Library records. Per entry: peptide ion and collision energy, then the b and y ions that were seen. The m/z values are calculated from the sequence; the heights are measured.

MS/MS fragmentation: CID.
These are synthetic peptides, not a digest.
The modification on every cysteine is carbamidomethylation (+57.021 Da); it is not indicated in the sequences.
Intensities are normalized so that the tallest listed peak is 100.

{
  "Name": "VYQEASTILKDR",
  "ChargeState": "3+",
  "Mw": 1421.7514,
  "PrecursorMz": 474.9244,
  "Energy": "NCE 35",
  "mzs": [175.119, 209.624, 263.139, 266.166, 290.146, 322.708, 373.232, 391.198, 416.748, 418.241, 452.267, 516.788, 520.240, 531.325, 567.314, 580.817, 591.277, 624.827, 662.349, 678.309, 745.457, 779.357, 832.489, 892.441, 903.526, 1005.525, 1032.568, 1133.620],
  "intensities": [1, 1, 11, 1, 1, 1, 1, 3, 2, 1, 6, 21, 1, 1, 1, 100, 1, 1, 22, 1, 1, 1, 1, 1, 1, 1, 1, 1],
  "ann": ["y1", "y3²⁺", "b2", "y4²⁺", "y2", "y5²⁺", "y6²⁺", "b3", "y7²⁺", "y3", "y8²⁺", "y9²⁺", "b4", "y4", "b10²⁺", "y10²⁺", "b5", "b11²⁺", "y11²⁺", "b6", "y6", "b7", "y7", "b8", "y8", "b9", "y9", "b10"]
}

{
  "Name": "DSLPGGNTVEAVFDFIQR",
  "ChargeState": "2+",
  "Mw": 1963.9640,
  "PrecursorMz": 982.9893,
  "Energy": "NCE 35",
  "mzs": [303.178, 413.203, 416.262, 470.225, 527.246, 563.330, 612.325, 641.289, 678.357, 719.870, 742.337, 825.418, 825.425, 841.405, 881.960, 924.494, 925.476, 970.448, 995.531, 1041.485, 1124.573, 1140.553, 1223.642, 1287.622, 1324.690, 1402.649, 1438.733, 1495.754, 1549.717, 1552.775, 1649.828, 1662.801, 1790.859],
  "intensities": [1, 1, 2, 1, 1, 4, 1, 1, 5, 1, 1, 100, 100, 3, 8, 5, 3, 2, 5, 2, 10, 6, 3, 2, 2, 1, 1, 1, 1, 1, 2, 1, 1],
  "ann": ["y2", "b4", "y3", "b5", "b6", "y4", "y10²⁺", "b7", "y5", "y12²⁺", "b8", "y15²⁺", "y6", "b9", "y16²⁺", "y7", "y17²⁺", "b10", "y8", "b11", "y9", "b12", "y10", "b13", "y11", "b14", "y12", "y13", "b15", "y14", "y15", "b16", "b17"]
}

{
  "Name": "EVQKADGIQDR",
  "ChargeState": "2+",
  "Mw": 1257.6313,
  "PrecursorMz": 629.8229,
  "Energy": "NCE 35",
  "mzs": [229.118, 290.146, 336.172, 352.172, 357.177, 418.204, 451.738, 485.254, 485.272, 515.767, 531.289, 556.309, 565.302, 588.310, 671.336, 703.337, 728.357, 774.374, 841.441, 902.469, 969.500, 1030.528, 1084.527, 1129.596],
  "intensities": [1, 4, 1, 1, 8, 17, 13, 7, 7, 18, 3, 12, 24, 85, 27, 61, 2, 100, 2, 39, 2, 5, 10, 1],
  "ann": ["b2", "y2", "b6²⁺", "y6²⁺", "b3", "y3", "y8²⁺", "b9²⁺", "b4", "y9²⁺", "y4", "b5", "y10²⁺", "y5", "b6", "y6", "b7", "y7", "b8", "y8", "b9", "y9", "b10", "y10"]
}

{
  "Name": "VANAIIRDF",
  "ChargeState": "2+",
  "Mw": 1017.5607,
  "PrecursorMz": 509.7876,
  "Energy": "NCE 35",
  "mzs": [166.086, 171.113, 281.113, 285.156, 332.195, 356.193, 367.713, 369.735, 424.735, 427.248, 437.214, 460.253, 469.277, 550.298, 582.361, 663.382, 734.420, 738.462, 848.462, 853.489, 919.500],
  "intensities": [4, 7, 13, 14, 1, 33, 1, 4, 17, 13, 35, 3, 43, 100, 12, 61, 18, 26, 38, 12, 4],
  "ann": ["y1", "b2", "y2", "b3", "y5²⁺", "b4", "y6²⁺", "b7²⁺", "y7²⁺", "b8²⁺", "y3", "y8²⁺", "b5", "y4", "b6", "y5", "y6", "b7", "y7", "b8", "y8"]
}

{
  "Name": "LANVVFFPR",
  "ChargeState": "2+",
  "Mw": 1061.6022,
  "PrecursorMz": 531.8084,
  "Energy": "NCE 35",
  "mzs": [175.119, 185.128, 272.172, 299.171, 333.192, 382.726, 398.240, 419.240, 439.748, 475.266, 497.308, 566.309, 644.377, 665.377, 764.445, 791.445, 878.488, 888.498, 949.525],
  "intensities": [1, 4, 14, 13, 1, 1, 44, 35, 10, 10, 46, 83, 18, 100, 10, 7, 15, 1, 2],
  "ann": ["y1", "b2", "y2", "b3", "y5²⁺", "y6²⁺", "b4", "y3", "y7²⁺", "y8²⁺", "b5", "y4", "b6", "y5", "y6", "b7", "y7", "b8", "y8"]
}

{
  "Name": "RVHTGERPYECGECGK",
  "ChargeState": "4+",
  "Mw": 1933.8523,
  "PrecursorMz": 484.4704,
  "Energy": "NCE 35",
  "mzs": [147.113, 197.121, 204.134, 227.454, 247.645, 256.177, 275.618, 276.156, 279.488, 340.677, 355.633, 364.165, 366.193, 393.236, 409.207, 418.728, 419.178, 420.155, 462.192, 467.254, 493.208, 494.283, 501.686, 514.882, 524.572, 548.786, 550.213, 550.229, 551.305, 560.568, 577.916, 596.923, 613.307, 628.263, 680.347, 693.323, 710.260, 721.295, 721.833, 771.819, 786.355, 836.449, 839.302, 840.349, 866.370, 1099.418, 1255.519],
  "intensities": [5, 16, 11, 2, 7, 11, 4, 4, 1, 2, 20, 70, 7, 80, 22, 8, 8, 6, 35, 11, 13, 4, 3, 40, 24, 17, 100, 100, 28, 19, 2, 14, 60, 9, 3, 56, 59, 95, 95, 40, 22, 1, 5, 2, 1, 2, 1],
  "ann": ["y1", "b3²⁺", "y2", "b6³⁺", "b4²⁺", "b2", "y5²⁺", "b5²⁺", "b7³⁺", "b6²⁺", "y6²⁺", "y3", "b9³⁺", "b3", "b10³⁺", "b7²⁺", "y10³⁺", "y7²⁺", "y11³⁺", "b8²⁺", "y4", "b4", "y8²⁺", "y13³⁺", "b13³⁺", "b9²⁺", "y9²⁺", "y5", "b5", "y14³⁺", "b14³⁺", "b15³⁺", "b10²⁺", "y10²⁺", "b6", "b11²⁺", "y6", "y12²⁺", "b12²⁺", "y13²⁺", "b13²⁺", "b7", "y7", "y14²⁺", "b14²⁺", "y9", "y10"]
}

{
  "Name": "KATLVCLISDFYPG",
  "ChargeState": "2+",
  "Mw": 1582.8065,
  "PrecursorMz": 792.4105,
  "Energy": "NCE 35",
  "mzs": [336.155, 414.271, 450.273, 483.224, 513.340, 551.302, 598.251, 673.370, 685.283, 706.368, 754.895, 786.454, 798.367, 899.538, 911.451, 986.570, 1071.482, 1101.597, 1170.550, 1248.666, 1283.634, 1384.682, 1411.729],
  "intensities": [5, 1, 1, 2, 16, 2, 2, 4, 11, 18, 23, 1, 1, 21, 1, 2, 6, 4, 1, 13, 1, 1, 100],
  "ann": ["y3", "b4", "b8²⁺", "y4", "b5", "b10²⁺", "y5", "b6", "y6", "b12²⁺", "b13²⁺", "b7", "y7", "b8", "y8", "b9", "y9", "b10", "y10", "b11", "y11", "y12", "b12"]
}

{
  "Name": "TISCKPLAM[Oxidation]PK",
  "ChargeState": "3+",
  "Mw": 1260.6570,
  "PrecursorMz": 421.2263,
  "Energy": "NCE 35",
  "mzs": [147.113, 196.104, 215.139, 244.166, 288.165, 295.652, 302.171, 336.691, 344.178, 391.201, 400.720, 400.739, 436.239, 462.202, 462.238, 480.754, 524.270, 558.283, 575.322, 580.812, 590.297, 672.375, 687.349, 800.433, 800.470, 1018.506],
  "intensities": [1, 1, 11, 1, 1, 1, 1, 2, 1, 1, 1, 1, 1, 1, 1, 1, 100, 1, 1, 1, 1, 1, 1, 1, 1, 1],
  "ann": ["y1", "y3²⁺", "b2", "y2", "y5²⁺", "b5²⁺", "b3", "y6²⁺", "b6²⁺", "y3", "b7²⁺", "y7²⁺", "b8²⁺", "b4", "y4", "y8²⁺", "y9²⁺", "b10²⁺", "y5", "y10²⁺", "b5", "y6", "b6", "b7", "y7", "b9"]
}

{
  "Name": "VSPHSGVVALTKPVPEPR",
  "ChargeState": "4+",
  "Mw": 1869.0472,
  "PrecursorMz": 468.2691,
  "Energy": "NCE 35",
  "mzs": [175.119, 187.108, 201.111, 211.113, 249.637, 254.629, 272.172, 283.140, 284.160, 299.171, 308.515, 332.674, 346.210, 347.698, 369.889, 382.208, 401.214, 402.912, 411.745, 417.727, 421.219, 425.247, 435.934, 454.942, 462.269, 474.269, 483.952, 490.621, 498.267, 508.251, 518.811, 524.793, 529.639, 533.635, 554.330, 561.990, 565.273, 565.986, 588.840, 597.336, 603.864, 637.367, 653.398, 664.341, 681.909, 686.901, 694.388, 725.425, 735.427, 763.410, 822.483, 834.447, 848.475, 947.531, 1048.579, 1176.674],
  "intensities": [1, 20, 1, 1, 16, 1, 35, 1, 1, 1, 1, 9, 11, 7, 16, 33, 3, 44, 11, 34, 2, 3, 1, 1, 3, 5, 2, 4, 24, 1, 66, 5, 1, 10, 100, 3, 4, 1, 7, 1, 21, 2, 3, 38, 2, 27, 26, 6, 10, 14, 1, 6, 3, 1, 1, 1],
  "ann": ["y1", "b2", "y3²⁺", "b4²⁺", "y4²⁺", "b5²⁺", "y2", "b6²⁺", "b3", "y5²⁺", "y8³⁺", "b7²⁺", "y9³⁺", "y6²⁺", "y10³⁺", "b8²⁺", "y3", "y11³⁺", "y7²⁺", "b9²⁺", "b4", "b13³⁺", "y12³⁺", "y13³⁺", "y8²⁺", "b10²⁺", "y14³⁺", "b15³⁺", "y4", "b5", "y9²⁺", "b11²⁺", "y15³⁺", "b16³⁺", "y10²⁺", "y16³⁺", "b6", "b17³⁺", "b12²⁺", "y5", "y11²⁺", "b13²⁺", "y12²⁺", "b7", "y13²⁺", "b14²⁺", "y6", "y14²⁺", "b15²⁺", "b8", "y7", "b9", "b17²⁺", "b10", "b11", "b12"]
}

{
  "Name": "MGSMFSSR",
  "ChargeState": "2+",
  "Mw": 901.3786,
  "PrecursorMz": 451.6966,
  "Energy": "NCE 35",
  "mzs": [175.119, 189.069, 248.629, 262.151, 276.101, 314.150, 349.183, 357.666, 386.176, 407.142, 496.251, 554.210, 627.292, 641.242, 714.324, 728.274, 771.345],
  "intensities": [4, 19, 2, 7, 18, 1, 100, 5, 2, 14, 71, 13, 27, 4, 52, 1, 70],
  "ann": ["y1", "b2", "y4²⁺", "y2", "b3", "y5²⁺", "y3", "y6²⁺", "y7²⁺", "b4", "y4", "b5", "y5", "b6", "y6", "b7", "y7"]
}